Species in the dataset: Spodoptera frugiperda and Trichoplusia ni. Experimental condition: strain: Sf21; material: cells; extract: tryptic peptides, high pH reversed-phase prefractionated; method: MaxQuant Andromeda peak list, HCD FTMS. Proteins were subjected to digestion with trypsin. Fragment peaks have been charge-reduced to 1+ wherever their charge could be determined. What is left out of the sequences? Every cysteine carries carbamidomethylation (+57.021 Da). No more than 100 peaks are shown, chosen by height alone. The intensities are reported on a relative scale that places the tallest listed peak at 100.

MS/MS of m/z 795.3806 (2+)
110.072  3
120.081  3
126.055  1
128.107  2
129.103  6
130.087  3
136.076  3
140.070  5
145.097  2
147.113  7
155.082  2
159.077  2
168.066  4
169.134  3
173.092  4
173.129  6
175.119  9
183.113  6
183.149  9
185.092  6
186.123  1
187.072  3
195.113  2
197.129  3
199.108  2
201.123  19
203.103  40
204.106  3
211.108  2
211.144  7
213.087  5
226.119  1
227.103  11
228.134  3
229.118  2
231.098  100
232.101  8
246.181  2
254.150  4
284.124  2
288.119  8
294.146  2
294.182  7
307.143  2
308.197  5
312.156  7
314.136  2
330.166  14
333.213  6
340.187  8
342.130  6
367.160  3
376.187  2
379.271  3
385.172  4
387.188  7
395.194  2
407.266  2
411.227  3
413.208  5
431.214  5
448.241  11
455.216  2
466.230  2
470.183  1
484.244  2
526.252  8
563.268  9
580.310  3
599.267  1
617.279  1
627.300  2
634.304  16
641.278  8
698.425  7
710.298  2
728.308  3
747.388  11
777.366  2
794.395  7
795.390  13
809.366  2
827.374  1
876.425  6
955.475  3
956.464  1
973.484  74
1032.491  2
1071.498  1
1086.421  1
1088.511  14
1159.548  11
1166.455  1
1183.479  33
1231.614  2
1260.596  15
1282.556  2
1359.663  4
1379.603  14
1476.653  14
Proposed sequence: TEVTADPEIADDSVK
Confidence in the match: 99%
Competing matches: nothing close
PTMs: none
Matched intensity: 70%
Backbone bonds with an ion: 13 of 14
Annotated peaks: 129.103 is y(1)-H2O | 130.087 is y(1)-NH3 | 145.097 is int TA-CO | 147.113 is y(1) | 155.082 is int TA-H2O | 159.077 is int AD-CO | 173.092 is int TA | 173.129 is int VT-CO | 183.113 is int VT-H2O | 187.072 is int AD | 199.108 is int PE-CO | 201.123 is int VT | 203.103 is a(2) | 204.106 is a(2) iso1 | 211.108 is int EV-H2O | 213.087 is b(2)-H2O | 227.103 is int PE | 229.118 is int EV | 231.098 is b(2) | 232.101 is b(2) iso1 | 246.181 is y(2) | 284.124 is int ADP | 288.119 is int TAD | 312.156 is b(3)-H2O | 330.166 is b(3) | 333.213 is y(3) | 340.187 is int PEI | 342.130 is int DPE | 385.172 is int TADP | 387.188 is int VTAD | 411.227 is int PEIA | 413.208 is b(4)-H2O | 431.214 is b(4) | 448.241 is y(4) | 455.216 is int DPEI | 484.244 is b(5)-H2O | 526.252 is int PEIAD | 563.268 is y(5) | 599.267 is b(6)-H2O | 617.279 is b(6) | 634.304 is y(6) | 641.278 is int PEIADD | 747.388 is y(7) | 876.425 is y(8) | 955.475 is y(9)-H2O | 956.464 is b(9) | 973.484 is y(9) | 1088.511 is y(10) | 1159.548 is y(11) | 1260.596 is y(12) | 1359.663 is y(13)